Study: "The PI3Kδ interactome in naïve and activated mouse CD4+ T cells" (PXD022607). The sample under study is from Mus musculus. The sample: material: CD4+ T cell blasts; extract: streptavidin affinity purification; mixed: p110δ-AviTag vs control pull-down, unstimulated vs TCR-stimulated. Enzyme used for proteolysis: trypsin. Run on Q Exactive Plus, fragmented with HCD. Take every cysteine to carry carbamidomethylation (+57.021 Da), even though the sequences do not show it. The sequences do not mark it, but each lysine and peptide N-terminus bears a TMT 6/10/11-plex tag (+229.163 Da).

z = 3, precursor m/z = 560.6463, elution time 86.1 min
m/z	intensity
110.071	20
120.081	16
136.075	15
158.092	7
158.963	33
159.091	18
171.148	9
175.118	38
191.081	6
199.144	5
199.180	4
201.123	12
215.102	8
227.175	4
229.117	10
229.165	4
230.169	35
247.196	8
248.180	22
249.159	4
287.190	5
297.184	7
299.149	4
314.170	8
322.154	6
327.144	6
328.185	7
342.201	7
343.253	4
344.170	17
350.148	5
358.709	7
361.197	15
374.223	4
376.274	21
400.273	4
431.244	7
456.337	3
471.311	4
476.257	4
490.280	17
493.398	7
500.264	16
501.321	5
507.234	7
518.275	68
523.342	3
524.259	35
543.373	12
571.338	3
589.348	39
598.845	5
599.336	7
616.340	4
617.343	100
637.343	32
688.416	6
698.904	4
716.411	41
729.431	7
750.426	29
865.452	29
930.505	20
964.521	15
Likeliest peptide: GSGSVVVDLLYWR
Chance of being right: 0.99
Monoisotopic mass: 1678.9245 Da | Error: -4.4 ppm | Share of listed intensity explained: 76% | Bonds covered: 12 of 12 | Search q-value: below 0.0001 | Protein: Isoform B of Reticulon-4 (Rtn4, Q99P72-5) | Taxon: Mus musculus | Measured neutral mass: 1678.917 Da | Order not shown by the fragments: none
Fragment ions:
  175.118 y1
  361.197 y2
  524.259 y3
  637.343 y4
  750.426 y5
  865.452 y6
  964.521 y7
  287.190 b1
  374.223 b2
  431.244 b3
  518.275 b4
  617.343 b5
  716.411 b6
  930.505 b8
  158.092 y1-17
  344.170 y2-17
  507.234 y3-17
  616.340 y10-18(2+)
  500.264 b4-18
  599.336 b5-18
  490.280 a4
  589.348 a5
  688.416 a6
  171.148 int VV-28
  199.144 int VV
  199.180 int LL-28
  201.123 int DL-28
  215.102 int VD
  227.175 int LL
  229.117 int DL
  314.170 int VVD
  322.154 int YW-28
  328.185 int VDL
  342.201 int DLL
  350.148 int YW
  136.075 imm(Y)
  159.091 imm(W)
  230.169 cleaved tag